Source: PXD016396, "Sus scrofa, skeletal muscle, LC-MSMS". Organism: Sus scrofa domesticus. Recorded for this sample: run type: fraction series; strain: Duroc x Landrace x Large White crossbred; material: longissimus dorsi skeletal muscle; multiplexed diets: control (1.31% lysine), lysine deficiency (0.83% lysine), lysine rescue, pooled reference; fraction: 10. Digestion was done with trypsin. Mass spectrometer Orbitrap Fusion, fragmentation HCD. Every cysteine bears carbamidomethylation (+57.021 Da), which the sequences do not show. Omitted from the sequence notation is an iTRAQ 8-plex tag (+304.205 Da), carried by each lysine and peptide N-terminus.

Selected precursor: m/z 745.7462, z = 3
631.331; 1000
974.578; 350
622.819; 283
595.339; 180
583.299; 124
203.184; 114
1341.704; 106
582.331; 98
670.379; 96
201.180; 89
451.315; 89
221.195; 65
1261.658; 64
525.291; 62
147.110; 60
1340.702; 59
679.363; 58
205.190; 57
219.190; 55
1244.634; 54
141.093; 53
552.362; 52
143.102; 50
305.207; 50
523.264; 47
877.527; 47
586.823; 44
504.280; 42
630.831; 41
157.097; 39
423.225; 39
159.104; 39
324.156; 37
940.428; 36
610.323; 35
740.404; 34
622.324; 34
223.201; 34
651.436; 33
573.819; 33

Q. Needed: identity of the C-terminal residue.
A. Lysine, symbol K.

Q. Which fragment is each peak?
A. 324.156: internal PPE, 423.225: internal PPEV, 451.315: y1, 523.264: internal PGRPD, 525.291: b6²⁺, 552.362: y2, 573.819: b7²⁺, 583.299: b2, 622.324: b8-H2O²⁺, 622.819: b8-NH3²⁺, 631.331: b8²⁺, 651.436: y3, 740.404: y11-NH3²⁺, 877.527: y5, 974.578: y6, 1244.634: b8-NH3, 1261.658: b8, 1340.702: b9-H2O

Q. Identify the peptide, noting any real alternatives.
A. YDRPGRPDPPEVTK
Estimated probability: 99%

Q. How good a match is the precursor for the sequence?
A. Calculation gives m/z 745.7496, hence an error of -4.5 ppm.

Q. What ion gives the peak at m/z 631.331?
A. The signal at m/z 631.331 corresponds to b8²⁺, namely the first 8 residues (YDRPGRPD), charge 2+.

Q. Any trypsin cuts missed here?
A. Count: 0.